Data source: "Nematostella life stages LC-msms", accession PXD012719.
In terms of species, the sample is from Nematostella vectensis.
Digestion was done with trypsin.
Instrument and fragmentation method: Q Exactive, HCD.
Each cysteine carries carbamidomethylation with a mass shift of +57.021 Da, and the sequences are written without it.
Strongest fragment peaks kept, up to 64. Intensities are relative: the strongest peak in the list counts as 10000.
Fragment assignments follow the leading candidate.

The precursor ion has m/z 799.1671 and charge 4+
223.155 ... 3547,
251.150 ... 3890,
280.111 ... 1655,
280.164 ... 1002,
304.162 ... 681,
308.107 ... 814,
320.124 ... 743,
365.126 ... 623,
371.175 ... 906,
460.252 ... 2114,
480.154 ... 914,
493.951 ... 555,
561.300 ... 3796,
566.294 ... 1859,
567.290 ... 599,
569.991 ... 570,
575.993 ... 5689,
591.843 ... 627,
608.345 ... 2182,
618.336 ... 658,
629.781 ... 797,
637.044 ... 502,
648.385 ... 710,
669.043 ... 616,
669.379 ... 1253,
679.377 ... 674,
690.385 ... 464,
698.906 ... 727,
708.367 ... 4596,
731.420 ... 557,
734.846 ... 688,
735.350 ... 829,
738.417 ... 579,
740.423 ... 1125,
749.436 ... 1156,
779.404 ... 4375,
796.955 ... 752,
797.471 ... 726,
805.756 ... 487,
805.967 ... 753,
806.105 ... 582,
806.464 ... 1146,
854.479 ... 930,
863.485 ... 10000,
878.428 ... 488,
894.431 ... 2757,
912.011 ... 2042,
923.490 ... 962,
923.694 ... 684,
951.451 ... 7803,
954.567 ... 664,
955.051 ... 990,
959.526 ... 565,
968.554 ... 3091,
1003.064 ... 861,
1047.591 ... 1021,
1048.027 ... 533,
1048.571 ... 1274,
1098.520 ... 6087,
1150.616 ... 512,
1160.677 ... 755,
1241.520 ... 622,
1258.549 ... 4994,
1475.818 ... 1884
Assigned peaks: {"304.162": "y2 +ER", "460.252": "y4 +GV", "561.300": "y5 +T", "708.367": "y6 +F", "779.404": "y7 +A", "894.431": "y8 +D", "951.451": "y9 +G", "1098.520": "y10 +F", "1258.549": "y11 +C", "629.781": "y11^2", "734.846": "y13^2 +PI", "251.150": "b2 +HI", "566.294": "b5 +SLD", "679.377": "b6 +I", "591.843": "b10^2", "648.385": "b11^2 +L", "698.906": "b12^2 +T", "749.436": "b13^2 +T", "805.967": "b14^2 +I", "863.485": "b15^2 +D", "575.993": "b15^3", "912.011": "b16^2 +P", "608.345": "b16^3", "968.554": "b17^2 +I", "1048.571": "b18^2 +C", "1150.616": "b20^2 +FG", "805.756": "b21^3 +D", "1241.520": "y11-NH3", "740.423": "b13-H2O^2", "854.479": "b15-H2O^2", "223.155": "a2", "280.111": "internal CF-CO", "308.107": "internal CF", "320.124": "internal FGD", "365.126": "internal CFG", "371.175": "internal PIC", "480.154": "internal CFGD", "735.350": "y13^2+i", "806.464": "b14^2+i"}
Call: HISLDIPRLHLTTIDPICFGDAFTGVER
Probability correct: 99%
Next best: -
Molecular formula: C143H225N39O42S
Bond coverage: 19 of 27
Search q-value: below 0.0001
Protein: Vitellogenin (NEMVEDRAFT_v1g205229, A7S177)
Species: Nematostella vectensis
Order not fixed by the main ion series: H1-I2, S3-D5, P7-H10, G25-V26, E27-R28